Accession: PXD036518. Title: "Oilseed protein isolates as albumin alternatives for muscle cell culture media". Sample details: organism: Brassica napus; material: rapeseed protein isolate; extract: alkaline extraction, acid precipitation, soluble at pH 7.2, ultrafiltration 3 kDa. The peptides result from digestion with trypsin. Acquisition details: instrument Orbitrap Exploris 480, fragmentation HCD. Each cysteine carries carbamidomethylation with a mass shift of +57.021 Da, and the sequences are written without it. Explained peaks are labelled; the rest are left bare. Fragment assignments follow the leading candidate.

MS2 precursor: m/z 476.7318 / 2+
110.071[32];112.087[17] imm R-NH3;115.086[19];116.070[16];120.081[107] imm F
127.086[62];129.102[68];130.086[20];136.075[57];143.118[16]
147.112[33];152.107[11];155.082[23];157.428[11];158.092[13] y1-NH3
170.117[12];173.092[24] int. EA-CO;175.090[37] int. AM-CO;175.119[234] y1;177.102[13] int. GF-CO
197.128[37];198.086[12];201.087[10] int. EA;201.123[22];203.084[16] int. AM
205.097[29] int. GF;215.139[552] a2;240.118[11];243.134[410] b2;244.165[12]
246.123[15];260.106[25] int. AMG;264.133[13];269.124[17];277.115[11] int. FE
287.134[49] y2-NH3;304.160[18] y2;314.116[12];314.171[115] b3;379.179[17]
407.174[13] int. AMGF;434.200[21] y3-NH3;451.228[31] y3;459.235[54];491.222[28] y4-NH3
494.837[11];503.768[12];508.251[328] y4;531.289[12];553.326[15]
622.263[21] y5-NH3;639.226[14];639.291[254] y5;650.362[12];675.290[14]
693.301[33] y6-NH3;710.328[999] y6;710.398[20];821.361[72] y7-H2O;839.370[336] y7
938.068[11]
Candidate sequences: {"LEAMGFER": "high, 99%"}
Elemental formula: C41H65N11O13S; Mass error: +0.7 ppm; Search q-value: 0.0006